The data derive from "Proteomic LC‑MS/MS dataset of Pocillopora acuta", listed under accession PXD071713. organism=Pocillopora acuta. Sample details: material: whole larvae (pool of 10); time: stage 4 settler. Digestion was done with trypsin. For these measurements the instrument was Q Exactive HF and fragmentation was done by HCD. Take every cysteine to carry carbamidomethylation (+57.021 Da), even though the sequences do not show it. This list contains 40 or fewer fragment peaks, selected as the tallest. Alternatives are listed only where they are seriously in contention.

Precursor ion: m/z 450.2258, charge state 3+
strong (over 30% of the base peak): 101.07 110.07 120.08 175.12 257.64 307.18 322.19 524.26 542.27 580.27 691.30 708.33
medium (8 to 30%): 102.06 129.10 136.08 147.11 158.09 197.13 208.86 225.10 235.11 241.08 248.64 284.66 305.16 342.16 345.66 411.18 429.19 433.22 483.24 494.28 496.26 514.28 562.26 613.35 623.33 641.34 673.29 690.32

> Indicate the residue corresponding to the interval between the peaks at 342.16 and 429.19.
That is a gap of 87.03, so it matches serine (S) (residue mass 87.03).

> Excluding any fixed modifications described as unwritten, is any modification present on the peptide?
No, none.

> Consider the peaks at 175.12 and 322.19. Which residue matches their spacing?
A residue mass of 147.07, that of phenylalanine (F), matches the observed gap of 147.07.

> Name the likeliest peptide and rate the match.
FGHSLVQEEFR (confident, 99%)

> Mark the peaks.
| m/z | ion |
|---|---|
| 120.08 | imm F |
| 580.27 | y4 |
| 691.30 | y5-NH3 |
| 322.19 | y2 |
| 708.33 | y5 |
| 175.12 | y1 |
| 542.27 | b5 |
| 110.07 | imm H |
| 101.07 | imm Q |
| 524.26 | b5-H2O |
| 102.06 | imm E |
| 641.34 | b6 |
| 514.28 | a5 |
| 429.19 | b4 |
| 342.16 | b3 |
| 345.66 | y5-H2O(2+) |
| 433.22 | y3-H2O |
| 562.26 | y4-H2O |
| 305.16 | y2-NH3 |
| 411.18 | b4-H2O |
| 158.09 | y1-NH3 |
| 623.33 | b6-H2O |
| 690.32 | y5-H2O |
| 225.10 | int HS |

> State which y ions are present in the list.
y1, y2, y4 and y5.

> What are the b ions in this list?
b3, b4, b5 and b6.

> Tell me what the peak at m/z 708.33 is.
You are looking at y5 at m/z 708.33, which corresponds to the last 5 residues (QEEFR), charge 1+.